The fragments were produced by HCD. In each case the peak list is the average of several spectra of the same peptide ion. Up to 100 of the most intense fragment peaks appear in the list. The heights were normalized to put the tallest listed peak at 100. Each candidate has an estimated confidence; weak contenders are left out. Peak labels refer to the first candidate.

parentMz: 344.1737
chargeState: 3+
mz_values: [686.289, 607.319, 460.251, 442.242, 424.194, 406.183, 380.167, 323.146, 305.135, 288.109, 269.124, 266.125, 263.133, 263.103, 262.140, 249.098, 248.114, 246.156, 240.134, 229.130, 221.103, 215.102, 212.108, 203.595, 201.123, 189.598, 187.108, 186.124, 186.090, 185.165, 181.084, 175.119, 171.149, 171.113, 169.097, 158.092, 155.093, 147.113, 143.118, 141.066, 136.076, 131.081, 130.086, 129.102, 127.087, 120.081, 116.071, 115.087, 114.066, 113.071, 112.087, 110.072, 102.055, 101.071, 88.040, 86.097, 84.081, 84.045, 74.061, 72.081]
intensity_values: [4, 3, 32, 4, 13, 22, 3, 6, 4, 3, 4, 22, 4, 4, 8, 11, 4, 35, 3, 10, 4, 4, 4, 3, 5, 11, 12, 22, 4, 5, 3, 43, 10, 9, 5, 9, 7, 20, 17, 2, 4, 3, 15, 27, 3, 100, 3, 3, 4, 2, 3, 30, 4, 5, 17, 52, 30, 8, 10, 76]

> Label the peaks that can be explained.
| m/z | ion |
|---|---|
| 72.081 | imm(V) |
| 74.061 | imm(T) |
| 84.045 | imm(Q-17) |
| 88.040 | imm(D) |
| 101.071 | imm(Q) |
| 110.072 | imm(H) |
| 112.087 | imm(R-17) |
| 120.081 | imm(F) |
| 143.118 | internal VA-28 |
| 158.092 | y1-17 |
| 171.113 | internal VA |
| 175.119 | y1 |
| 186.090 | internal QG |
| 187.108 | internal DV-28 |
| 203.595 | b4-18^2 |
| 215.102 | internal DV |
| 229.130 | y2-17 |
| 246.156 | y2 |
| 248.114 | b2-18 |
| 249.098 | b2-17 |
| 263.103 | internal FD |
| 266.125 | b2 |
| 305.135 | b3-18 |
| 323.146 | b3 |
| 406.183 | b4-18 |
| 424.194 | b4 |
| 442.242 | y4-18 |
| 460.251 | y4 |
| 607.319 | y5 |
| 686.289 | b6 |

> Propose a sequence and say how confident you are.
HQGTFDVAR
Chance of being right: 0.99

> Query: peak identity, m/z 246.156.
The peak at m/z 246.156 comes from y2, that is, the last 2 residues (AR), charge 1+.

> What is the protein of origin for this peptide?
Periplasmic oligopeptide-binding protein OppA (oppA, P23843), residues 431 to 439.

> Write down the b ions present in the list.
b2, b3, b4 and b6.